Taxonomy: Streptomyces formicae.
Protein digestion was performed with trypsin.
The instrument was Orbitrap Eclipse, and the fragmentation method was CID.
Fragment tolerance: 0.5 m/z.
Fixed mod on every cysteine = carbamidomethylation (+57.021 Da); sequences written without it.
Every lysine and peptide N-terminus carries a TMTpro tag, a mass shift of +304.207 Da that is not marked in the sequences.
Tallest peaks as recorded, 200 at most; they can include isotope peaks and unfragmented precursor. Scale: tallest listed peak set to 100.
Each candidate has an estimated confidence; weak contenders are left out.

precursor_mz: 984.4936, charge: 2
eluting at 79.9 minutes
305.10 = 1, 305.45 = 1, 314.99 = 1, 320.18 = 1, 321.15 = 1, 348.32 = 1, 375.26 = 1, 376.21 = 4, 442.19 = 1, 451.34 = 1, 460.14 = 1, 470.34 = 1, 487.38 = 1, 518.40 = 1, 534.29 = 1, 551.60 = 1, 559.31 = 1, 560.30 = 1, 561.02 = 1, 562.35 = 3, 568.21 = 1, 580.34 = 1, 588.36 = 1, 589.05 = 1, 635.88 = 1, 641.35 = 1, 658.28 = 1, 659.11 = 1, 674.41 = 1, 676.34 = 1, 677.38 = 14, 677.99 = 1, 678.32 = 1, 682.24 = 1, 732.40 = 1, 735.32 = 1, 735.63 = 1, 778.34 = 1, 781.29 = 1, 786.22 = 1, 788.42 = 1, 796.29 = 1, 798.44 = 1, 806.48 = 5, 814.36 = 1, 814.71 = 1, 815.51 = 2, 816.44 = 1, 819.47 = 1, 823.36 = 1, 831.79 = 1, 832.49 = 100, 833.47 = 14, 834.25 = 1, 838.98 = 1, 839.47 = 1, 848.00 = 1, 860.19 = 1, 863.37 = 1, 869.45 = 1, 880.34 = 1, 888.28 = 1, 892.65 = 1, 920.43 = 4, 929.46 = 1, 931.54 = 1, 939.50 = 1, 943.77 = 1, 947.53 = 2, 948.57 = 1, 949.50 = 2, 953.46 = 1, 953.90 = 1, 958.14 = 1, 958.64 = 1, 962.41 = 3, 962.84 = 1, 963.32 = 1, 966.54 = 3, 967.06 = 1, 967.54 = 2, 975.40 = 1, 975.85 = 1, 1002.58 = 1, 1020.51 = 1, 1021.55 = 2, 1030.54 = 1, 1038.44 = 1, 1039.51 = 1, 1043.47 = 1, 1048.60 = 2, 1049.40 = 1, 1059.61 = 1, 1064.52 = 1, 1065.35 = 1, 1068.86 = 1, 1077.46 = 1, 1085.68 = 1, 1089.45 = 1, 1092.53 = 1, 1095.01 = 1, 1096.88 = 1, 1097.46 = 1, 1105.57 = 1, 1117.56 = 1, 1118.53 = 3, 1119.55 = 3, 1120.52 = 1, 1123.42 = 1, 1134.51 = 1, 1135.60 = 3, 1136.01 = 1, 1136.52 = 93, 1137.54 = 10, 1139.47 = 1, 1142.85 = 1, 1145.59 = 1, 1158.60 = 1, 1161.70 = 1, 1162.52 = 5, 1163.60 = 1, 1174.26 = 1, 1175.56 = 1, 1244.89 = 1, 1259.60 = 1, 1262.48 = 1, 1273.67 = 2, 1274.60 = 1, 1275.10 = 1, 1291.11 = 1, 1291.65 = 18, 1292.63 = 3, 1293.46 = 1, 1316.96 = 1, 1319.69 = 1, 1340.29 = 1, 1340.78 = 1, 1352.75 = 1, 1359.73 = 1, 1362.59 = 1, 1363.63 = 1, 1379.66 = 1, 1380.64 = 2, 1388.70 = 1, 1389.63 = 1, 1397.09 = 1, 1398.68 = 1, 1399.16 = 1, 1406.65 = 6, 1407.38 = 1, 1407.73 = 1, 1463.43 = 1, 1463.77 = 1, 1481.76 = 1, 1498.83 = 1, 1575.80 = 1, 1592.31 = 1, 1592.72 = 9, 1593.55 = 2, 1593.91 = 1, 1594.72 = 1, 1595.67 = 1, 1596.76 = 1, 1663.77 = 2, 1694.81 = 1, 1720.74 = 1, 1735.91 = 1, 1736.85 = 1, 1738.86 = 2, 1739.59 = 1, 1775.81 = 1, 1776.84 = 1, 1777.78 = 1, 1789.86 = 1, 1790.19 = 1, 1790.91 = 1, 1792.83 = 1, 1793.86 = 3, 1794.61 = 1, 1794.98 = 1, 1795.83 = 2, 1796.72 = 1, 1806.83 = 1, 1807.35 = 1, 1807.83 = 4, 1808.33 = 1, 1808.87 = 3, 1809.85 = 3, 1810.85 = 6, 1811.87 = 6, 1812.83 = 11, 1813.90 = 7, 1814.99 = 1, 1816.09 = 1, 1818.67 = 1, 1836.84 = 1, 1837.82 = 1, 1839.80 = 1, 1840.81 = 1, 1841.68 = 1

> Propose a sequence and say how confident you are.
AWDENTDPFTNVVR
Confidence: 0.99

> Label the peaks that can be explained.
376.21: b1
562.35: b2
677.38: b3
806.48: b4
815.51: y7-NH3
816.44: y7-NH3 isotope
832.49: y7
833.47: y7 isotope
920.43: b5
947.53: y8
948.57: y8 isotope
1118.53: b7-H2O
1136.52: b7
1137.54: b7 isotope
1162.52: y10
1163.60: y10 isotope
1273.67: y11-H2O
1274.60: y11-H2O isotope
1291.65: y11
1292.63: y11 isotope
1406.65: y12
1592.72: y13
1593.55: y13 isotope
1793.86: b13

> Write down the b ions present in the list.
b1, b2, b3, b4, b5, b7 and b13.

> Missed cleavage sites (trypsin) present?
None were missed.

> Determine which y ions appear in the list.
y7, y8, y10, y11, y12 and y13.